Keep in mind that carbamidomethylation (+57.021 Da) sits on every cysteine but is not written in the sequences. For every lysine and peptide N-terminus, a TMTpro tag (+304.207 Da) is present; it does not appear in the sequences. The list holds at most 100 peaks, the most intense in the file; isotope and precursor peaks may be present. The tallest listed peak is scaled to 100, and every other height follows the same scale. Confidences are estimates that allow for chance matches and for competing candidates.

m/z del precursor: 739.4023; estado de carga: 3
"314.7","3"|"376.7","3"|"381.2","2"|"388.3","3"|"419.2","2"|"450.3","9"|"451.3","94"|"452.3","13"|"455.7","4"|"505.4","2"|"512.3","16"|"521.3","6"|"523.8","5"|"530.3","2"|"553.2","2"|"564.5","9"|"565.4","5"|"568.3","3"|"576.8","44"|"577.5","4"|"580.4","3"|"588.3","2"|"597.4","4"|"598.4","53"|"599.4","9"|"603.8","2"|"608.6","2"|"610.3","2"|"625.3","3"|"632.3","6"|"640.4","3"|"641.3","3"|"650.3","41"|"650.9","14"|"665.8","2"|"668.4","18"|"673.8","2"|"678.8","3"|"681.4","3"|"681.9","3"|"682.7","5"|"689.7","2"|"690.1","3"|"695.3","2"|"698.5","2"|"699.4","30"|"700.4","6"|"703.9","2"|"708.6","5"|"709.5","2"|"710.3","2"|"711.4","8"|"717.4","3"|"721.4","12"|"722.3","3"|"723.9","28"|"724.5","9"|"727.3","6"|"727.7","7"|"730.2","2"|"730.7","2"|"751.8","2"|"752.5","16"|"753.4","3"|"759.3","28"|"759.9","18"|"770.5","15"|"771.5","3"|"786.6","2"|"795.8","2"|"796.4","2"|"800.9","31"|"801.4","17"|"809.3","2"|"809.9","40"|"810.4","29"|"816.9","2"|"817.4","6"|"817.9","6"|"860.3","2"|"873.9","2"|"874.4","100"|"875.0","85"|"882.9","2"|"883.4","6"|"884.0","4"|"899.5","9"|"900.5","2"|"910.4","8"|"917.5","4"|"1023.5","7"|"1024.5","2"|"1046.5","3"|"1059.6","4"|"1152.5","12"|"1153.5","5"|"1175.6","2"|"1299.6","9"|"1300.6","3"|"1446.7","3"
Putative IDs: {"FTDNQIEFFATFK": "99%"}
Formula: C93[13C]14H156N18[15N]4O28
Calculated mass: 2215.1811 Da
Share of listed intensity explained: 52%
Cleavages seen: 10 of 12
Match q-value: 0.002
From protein: phospholipase C (KY5_5660, A0A291QGJ5)
Location: 244-256
Neutral mass: 2215.185 Da
Order not shown by the fragments: F1-T2, N4-Q5
Peak assignments:
m/z 451.3: y1
m/z 512.3: b6^2+
m/z 553.2: b2
m/z 576.8: b7^2+
m/z 580.4: y2-H2O
m/z 597.4: y7^2+
m/z 598.4: y2
m/z 599.4: y2 isotope
m/z 640.4: a3
m/z 650.3: b8^2+ or b3-H2O
m/z 668.4: b3
m/z 681.4: y3-H2O
m/z 699.4: y3
m/z 700.4: y3 isotope
m/z 723.9: b9^2+
m/z 752.5: y4-H2O
m/z 759.3: b10^2+
m/z 770.5: y4
m/z 771.5: y4 isotope
m/z 800.9: b11-H2O^2+
m/z 809.9: b11^2+
m/z 899.5: y5-H2O
m/z 910.4: b5
m/z 917.5: y5
m/z 1023.5: b6
m/z 1024.5: b6 isotope
m/z 1152.5: b7
m/z 1153.5: b7 isotope
m/z 1299.6: b8
m/z 1300.6: b8 isotope
m/z 1446.7: b9

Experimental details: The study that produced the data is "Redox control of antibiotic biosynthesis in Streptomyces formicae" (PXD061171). The sample analysed here came from Streptomyces formicae. Sample details: material: whole-cell biomass; medium: SFM agar; time: 5 days growth. Protease: trypsin. The measurements used Orbitrap Eclipse as the mass spectrometer and CID for fragmentation. Fragment masses are of low resolution, good to about 0.5 m/z.